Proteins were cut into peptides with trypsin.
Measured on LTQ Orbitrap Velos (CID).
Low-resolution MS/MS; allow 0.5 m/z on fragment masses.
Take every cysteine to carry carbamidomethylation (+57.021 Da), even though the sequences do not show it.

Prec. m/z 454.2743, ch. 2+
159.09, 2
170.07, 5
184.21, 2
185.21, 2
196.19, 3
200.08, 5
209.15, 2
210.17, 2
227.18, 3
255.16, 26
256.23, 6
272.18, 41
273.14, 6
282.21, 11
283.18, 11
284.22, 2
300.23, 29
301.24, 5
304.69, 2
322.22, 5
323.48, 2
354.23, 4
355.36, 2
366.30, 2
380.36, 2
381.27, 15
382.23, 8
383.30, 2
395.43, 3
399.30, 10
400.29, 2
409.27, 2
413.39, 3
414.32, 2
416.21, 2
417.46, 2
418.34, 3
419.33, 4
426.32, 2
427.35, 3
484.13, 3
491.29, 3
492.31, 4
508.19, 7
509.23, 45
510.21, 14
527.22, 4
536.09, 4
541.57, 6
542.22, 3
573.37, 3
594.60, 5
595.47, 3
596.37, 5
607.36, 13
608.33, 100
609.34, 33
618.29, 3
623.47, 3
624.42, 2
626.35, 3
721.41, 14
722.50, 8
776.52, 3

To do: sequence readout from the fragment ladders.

With a charge of 2+, the precursor at m/z 454.2743 amounts to 906.534 Da as a neutral molecule.

With water plus a proton (19.018) as the starting point, the y ladder from the C-terminus reads:
y ion 185.21: +166.19 = an unread stretch
y ion 509.23: +324.02 = an unread stretch
y ion 608.33: +99.10 = V
y ion 721.41: +113.08 = L/I
From the last y ion up to MH+: 186.13 = W

b fragments, read from the N-terminus, starting with one proton (1.007):
b2 300.23: +299.22 = maybe L/I + W; order not shown
b3 399.30: +99.07 = V
b4 527.22: +127.92 = K/Q
b5 626.35: +99.13 = V
From the last b ion to the whole peptide (MH+, less water): 263.18 = an unread stretch

Joining the ladders at b 626.35 and y 185.21: 96.99 = P

Reading, N- to C-terminus: WLV(K/Q)VP<gap 166.19> (unresolved stretches are given as masses). Each L may be isoleucine.

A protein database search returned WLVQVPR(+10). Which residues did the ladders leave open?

R(+10) accounts for the 166.19 gap (calc. 166.109).
Peptide mass: 906.531 Da (calculated).

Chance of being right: 99%
Explained peaks:
* 185.21 = y1
* 255.16 = y4++
* 272.18 = a2
* 282.21 = y2 or b2-H2O
* 300.23 = b2
* 381.27 = y3 or b3-H2O
* 399.30 = b3
* 400.29 = b3 M+1
* 491.29 = y4-H2O
* 492.31 = y4-NH3
* 509.23 = y4
* 510.21 = y4 M+1
* 527.22 = b4
* 608.33 = y5
* 609.34 = y5 M+1
* 626.35 = b5
* 721.41 = y6
* 722.50 = y6 M+1